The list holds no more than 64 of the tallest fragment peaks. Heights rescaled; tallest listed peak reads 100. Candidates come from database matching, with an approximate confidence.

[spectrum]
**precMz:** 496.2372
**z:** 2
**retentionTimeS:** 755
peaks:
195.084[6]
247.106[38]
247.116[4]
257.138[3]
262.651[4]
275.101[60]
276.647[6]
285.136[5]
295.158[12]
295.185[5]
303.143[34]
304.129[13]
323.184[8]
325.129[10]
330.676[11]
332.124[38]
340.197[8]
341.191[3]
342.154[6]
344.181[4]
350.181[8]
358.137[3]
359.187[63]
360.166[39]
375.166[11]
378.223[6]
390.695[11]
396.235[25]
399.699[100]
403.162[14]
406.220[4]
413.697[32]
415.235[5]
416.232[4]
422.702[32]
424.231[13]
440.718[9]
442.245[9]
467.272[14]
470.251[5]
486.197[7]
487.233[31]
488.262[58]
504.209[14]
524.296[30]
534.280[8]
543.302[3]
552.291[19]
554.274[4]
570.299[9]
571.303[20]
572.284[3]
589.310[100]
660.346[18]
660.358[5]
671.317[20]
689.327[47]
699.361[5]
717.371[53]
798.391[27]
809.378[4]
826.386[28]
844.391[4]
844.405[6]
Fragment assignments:
m/z 303.143: y2 +HF
m/z 360.166: y3 +G
m/z 488.262: y4 +K
m/z 589.310: y5 +T
m/z 295.158: y5²⁺
m/z 660.346: y6 +A
m/z 330.676: y6²⁺
m/z 717.371: y7 +G
m/z 359.187: y7²⁺
m/z 440.718: y8²⁺ +Y
m/z 275.101: b2 +[Gln->pyro-Glu]-QY
m/z 332.124: b3 +G
m/z 403.162: b4 +A
m/z 504.209: b5 +T
m/z 689.327: b7 +KG
m/z 826.386: b8 +H
m/z 413.697: b8²⁺
m/z 285.136: y2-H2O
m/z 342.154: y3-H2O
m/z 470.251: y4-H2O
m/z 571.303: y5-H2O
m/z 572.284: y5-NH3
m/z 699.361: y7-H2O
m/z 350.181: y7-H2O²⁺
m/z 486.197: b5-H2O
m/z 671.317: b7-H2O
m/z 247.106: a2
m/z 304.129: a3
m/z 375.166: a4
m/z 798.391: a8
m/z 487.233: prec-H2O²⁺
m/z 323.184: internal KGH
m/z 424.231: internal TKGH
Top hit: [Gln->pyro-Glu]-QYGATKGHF
Assignment confidence: 99%
Modifications: cyclisation to pyroglutamate on the N-terminus | Calculated monoisotopic mass: 990.4559 Da | Precursor mass error: +3.9 ppm | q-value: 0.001 | Measured neutral mass: 990.460 Da | Order taken from the database: none

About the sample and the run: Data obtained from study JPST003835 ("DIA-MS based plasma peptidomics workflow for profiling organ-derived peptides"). Organism(s): Mus musculus. Conditions of this sample: material: muscle; extract: endogenous peptide extract. Which protease was used? None; the peptides were measured undigested. Data acquired on timsTOF HT.